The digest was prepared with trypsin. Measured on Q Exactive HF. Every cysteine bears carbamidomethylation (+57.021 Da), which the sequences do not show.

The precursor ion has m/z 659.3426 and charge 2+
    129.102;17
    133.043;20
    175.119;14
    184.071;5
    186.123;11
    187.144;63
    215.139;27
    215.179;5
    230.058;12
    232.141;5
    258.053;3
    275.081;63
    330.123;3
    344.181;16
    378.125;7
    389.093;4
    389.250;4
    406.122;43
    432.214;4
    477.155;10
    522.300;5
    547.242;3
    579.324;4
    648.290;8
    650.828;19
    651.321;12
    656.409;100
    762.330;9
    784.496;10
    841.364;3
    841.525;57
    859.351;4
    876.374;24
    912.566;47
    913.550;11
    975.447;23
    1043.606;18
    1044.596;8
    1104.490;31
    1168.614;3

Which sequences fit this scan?
CNMAGKPAVLTR
Match confidence: confident, 99%

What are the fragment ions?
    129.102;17 ?
    133.043;20 a1
    175.119;14 y1
    184.071;5 ?
    186.123;11 int GK
    187.144;63 ?
    215.139;27 ?
    215.179;5 ?
    230.058;12 ?
    232.141;5 ?
    258.053;3 b2-NH3
    275.081;63 b2
    330.123;3 ?
    344.181;16 ?
    378.125;7 a3
    389.093;4 b3-NH3
    389.250;4 y3
    406.122;43 b3
    432.214;4 ?
    477.155;10 b4
    522.300;5 y10^2
    547.242;3 ?
    579.324;4 y11^2
    648.290;8 ?
    650.828;19 precursor-NH3^2
    651.321;12 ?
    656.409;100 y6
    762.330;9 ?
    784.496;10 y7
    841.364;3 ?
    841.525;57 y8
    859.351;4 ?
    876.374;24 ?
    912.566;47 y9
    913.550;11 ?
    975.447;23 ?
    1043.606;18 y10
    1044.596;8 ?
    1104.490;31 ?
    1168.614;3 ?
Likely also present: TIEVNNTDAEGR (2+, m/z 659.81): b2 215.139, y2 232.141, b3 344.181, y6 648.290, y8 876.374, y9 975.447, y10 1104.490